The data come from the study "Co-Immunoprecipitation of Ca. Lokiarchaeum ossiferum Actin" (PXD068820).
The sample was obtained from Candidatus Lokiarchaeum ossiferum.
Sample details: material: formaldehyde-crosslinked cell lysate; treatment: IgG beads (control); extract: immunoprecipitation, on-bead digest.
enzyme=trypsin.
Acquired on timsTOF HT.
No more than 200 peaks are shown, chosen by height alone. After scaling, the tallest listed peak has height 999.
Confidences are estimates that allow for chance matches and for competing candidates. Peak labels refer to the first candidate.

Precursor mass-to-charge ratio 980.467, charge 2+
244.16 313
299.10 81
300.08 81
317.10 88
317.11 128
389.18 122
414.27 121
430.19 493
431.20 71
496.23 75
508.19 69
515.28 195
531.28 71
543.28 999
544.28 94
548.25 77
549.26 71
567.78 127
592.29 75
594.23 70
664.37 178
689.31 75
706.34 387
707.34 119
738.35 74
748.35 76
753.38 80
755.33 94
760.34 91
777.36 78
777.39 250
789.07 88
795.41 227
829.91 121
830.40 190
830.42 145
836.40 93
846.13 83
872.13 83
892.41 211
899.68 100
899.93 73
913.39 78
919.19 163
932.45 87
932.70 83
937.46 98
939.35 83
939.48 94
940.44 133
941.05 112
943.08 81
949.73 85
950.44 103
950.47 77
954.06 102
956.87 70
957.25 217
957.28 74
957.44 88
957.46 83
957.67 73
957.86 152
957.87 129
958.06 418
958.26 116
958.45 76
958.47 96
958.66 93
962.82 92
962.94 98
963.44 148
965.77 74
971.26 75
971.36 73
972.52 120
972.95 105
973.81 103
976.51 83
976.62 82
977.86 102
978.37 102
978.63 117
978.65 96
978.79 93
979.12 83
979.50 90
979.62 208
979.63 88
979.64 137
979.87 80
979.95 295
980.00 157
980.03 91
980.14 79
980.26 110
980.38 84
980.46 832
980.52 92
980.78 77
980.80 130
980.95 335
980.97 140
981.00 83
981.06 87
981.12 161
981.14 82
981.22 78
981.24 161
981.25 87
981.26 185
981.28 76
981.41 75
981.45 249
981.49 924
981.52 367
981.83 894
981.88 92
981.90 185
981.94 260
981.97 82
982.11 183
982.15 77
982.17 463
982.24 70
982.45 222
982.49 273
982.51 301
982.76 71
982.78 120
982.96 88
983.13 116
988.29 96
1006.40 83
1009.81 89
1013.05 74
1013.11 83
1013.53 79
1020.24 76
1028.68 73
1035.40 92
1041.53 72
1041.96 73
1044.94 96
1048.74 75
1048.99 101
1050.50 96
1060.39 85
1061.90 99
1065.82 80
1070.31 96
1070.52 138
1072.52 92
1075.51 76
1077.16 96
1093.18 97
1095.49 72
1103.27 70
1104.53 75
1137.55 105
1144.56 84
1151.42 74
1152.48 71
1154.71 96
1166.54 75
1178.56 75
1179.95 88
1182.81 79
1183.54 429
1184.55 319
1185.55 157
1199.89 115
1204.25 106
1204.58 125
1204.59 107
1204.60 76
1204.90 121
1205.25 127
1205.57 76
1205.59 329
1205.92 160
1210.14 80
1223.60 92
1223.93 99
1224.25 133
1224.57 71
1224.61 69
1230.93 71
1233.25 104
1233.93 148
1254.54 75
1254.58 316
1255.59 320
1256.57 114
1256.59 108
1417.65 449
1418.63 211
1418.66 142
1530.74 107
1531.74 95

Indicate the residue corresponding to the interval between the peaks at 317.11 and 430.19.
The gap comes to 113.08. The residue that fits is leucine or isoleucine (L/I), residue mass 113.08.

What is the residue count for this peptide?
A total of 17 residues.

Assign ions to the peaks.
244.16 is y2, 414.27 is y4, 664.37 is y6, 795.41 is y7, 1183.54 is y10, 1254.58 is y11, 1417.65 is y12, 1530.74 is y13, 317.11 is b3, 430.19 is b4, 543.28 is b5, 706.34 is b6, 777.39 is b7, 892.41 is b8, 1050.50 is y9-H2O, 1166.54 is y10-NH3, 299.10 is b3-H2O, 300.08 is b3-NH3, 689.31 is b6-NH3, 760.34 is b7-NH3, 515.28 is a5, 980.46 is p^2, 431.20 is b4 13C, 544.28 is b5 13C, 1184.55 is y10 13C, 1185.55 is y10 13C2, 1255.59 is y11 13C, 1256.59 is y11 13C2, 1418.66 is y12 13C, 1531.74 is y13 13C

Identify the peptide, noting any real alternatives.
NSDILYADSWMSYGIPK (very strong, 99%)

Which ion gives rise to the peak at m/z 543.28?
m/z 543.28 is due to b5, that is, the first 5 residues (NSDIL), charge 1+.